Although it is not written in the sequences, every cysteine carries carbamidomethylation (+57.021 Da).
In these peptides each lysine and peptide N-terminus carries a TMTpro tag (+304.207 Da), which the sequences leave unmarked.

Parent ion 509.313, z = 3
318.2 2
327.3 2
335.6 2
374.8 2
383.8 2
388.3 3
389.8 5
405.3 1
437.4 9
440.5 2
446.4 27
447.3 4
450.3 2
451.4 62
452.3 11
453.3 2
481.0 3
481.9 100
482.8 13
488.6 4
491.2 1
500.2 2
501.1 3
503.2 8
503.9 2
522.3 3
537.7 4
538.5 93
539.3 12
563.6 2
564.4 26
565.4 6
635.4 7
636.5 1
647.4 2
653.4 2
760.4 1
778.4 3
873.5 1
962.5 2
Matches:
  DQVMLALK | 99%
Formula: C56[13C]14H122N12[15N]4O18S
Calculated monoisotopic mass: 1524.9195 Da
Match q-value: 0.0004
From protein: Thyroid receptor-interacting protein 11 (TRIP11, Q15643)
Protein positions: 1547-1554
Species: Homo sapiens
Stretches of unproven order: D1-M4
Ions assigned: 481.9 = b6^2 | 538.5 = b7^2 | 451.4 = y1 | 446.4 = b5^2 | 564.4 = y2 | 452.3 = y1 M+1 | 437.4 = b5-H2O^2 | 635.4 = y3 | 565.4 = y2 M+1 | 389.8 = b4^2 | 778.4 = b4 | 374.8 = y4^2 | 962.5 = b6 | 636.5 = y3 M+1

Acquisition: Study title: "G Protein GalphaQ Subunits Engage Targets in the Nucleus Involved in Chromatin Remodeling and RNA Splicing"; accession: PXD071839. The sample material stems from Homo sapiens. The sample: strain: HEK293A; material: cells; extract: streptavidin pulldown of biotinylated proteins; multiplexed conditions: Galphaq(Q209L)-TurboID, Galphaq(wild type)-TurboID, TurboID-CaaX control. Protein digestion was performed with trypsin. MS/MS on Orbitrap Fusion, fragmentation by CID. Expect fragment mass errors of up to 0.5 m/z.